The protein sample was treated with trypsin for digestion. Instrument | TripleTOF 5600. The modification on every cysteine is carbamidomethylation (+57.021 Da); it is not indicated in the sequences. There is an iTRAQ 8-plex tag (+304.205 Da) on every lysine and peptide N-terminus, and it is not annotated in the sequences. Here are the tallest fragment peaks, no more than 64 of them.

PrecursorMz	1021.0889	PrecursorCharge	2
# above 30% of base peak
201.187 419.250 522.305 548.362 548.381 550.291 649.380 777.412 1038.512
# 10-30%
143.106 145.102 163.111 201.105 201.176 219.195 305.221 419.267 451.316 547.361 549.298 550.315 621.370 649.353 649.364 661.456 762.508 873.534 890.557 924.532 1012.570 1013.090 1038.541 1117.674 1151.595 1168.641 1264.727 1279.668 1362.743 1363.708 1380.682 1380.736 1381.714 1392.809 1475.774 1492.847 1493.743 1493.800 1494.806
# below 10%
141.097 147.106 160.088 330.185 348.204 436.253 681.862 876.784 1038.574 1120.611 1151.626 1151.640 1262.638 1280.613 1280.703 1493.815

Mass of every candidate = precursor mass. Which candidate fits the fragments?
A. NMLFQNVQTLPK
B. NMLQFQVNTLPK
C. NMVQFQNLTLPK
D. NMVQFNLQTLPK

Answer: D
Matched b and y ions stand at 11 for A, 9 for B, 13 for C and 16 for D.

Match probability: 99%
Interpreted peaks: y2 at 548.362, b1 at 419.250, b2 at 550.291, b4 at 777.412, a2 at 522.305, b10-H2O at 1475.774, b8 at 1279.668, a3 at 621.370, parent-NH3^2 at 1012.570, b9 at 1380.736, y7 at 1117.674, y5 at 890.557, b9-NH3 at 1363.708, y9 at 1392.809, y3 at 661.456, y5-NH3 at 873.534, y4 at 762.508, b3 at 649.364, y1 at 451.316, b6 at 1038.541, b8-NH3 at 1262.638, b7 at 1151.626, b10 at 1493.815